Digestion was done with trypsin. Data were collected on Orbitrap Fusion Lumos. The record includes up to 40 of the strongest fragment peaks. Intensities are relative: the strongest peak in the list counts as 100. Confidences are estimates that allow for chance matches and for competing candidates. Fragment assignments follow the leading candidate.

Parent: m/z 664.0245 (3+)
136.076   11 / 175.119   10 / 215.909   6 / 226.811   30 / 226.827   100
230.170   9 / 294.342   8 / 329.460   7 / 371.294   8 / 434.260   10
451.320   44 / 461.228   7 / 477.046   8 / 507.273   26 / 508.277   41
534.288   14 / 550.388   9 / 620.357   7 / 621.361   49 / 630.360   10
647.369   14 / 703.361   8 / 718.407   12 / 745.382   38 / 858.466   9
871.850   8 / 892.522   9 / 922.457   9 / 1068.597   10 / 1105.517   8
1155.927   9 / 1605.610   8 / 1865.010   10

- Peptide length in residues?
  A total of 16 residues.

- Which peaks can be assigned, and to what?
  m/z 175.119: y(1)+
m/z 534.288: b(2)+
m/z 630.360: y(6)+
m/z 647.369: b(3)+
m/z 718.407: b(4)+
m/z 745.382: y(7)+
m/z 858.466: y(8)+
m/z 922.457: b(6)+
m/z 1068.597: y(10)+

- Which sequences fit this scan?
  [TMTpro]-NDIAM[Oxidation]GPLIN[Deamidated]AAALER (98%)

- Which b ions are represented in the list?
  b2, b3, b4 and b6.

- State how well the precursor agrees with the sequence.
  The calculated m/z comes out at 664.0248, for an error of -0.5 ppm.